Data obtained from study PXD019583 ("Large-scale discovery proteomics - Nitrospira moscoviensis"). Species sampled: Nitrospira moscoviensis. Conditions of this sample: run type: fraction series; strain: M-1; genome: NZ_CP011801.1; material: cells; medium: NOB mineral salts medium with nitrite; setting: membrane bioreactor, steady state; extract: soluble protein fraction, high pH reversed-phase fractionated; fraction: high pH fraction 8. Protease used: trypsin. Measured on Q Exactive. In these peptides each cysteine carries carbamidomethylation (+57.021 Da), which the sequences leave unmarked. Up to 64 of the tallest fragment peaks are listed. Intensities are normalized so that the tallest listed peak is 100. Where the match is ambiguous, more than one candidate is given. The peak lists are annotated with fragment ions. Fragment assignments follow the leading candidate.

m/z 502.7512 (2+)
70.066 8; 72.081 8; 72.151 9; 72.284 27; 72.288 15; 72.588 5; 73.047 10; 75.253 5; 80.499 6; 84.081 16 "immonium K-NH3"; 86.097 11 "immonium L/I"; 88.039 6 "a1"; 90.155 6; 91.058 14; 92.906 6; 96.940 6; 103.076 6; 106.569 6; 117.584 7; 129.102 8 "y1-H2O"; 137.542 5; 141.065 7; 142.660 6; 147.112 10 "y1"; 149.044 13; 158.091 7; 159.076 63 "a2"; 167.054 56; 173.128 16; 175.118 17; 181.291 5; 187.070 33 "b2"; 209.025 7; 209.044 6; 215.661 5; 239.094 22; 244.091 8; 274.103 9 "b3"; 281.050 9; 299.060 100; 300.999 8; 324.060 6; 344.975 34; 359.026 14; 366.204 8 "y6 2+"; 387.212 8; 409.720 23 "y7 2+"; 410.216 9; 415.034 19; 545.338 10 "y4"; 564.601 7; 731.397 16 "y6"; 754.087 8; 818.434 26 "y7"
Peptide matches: {"DASGELREK": "95%"}
Monoisotopic mass: 1003.4934 Da; Bond coverage: 4 of 8; Protein's organism: Nitrospira moscoviensis; Residues whose order the peaks leave open: D1-A2, G4-E5, L6-E8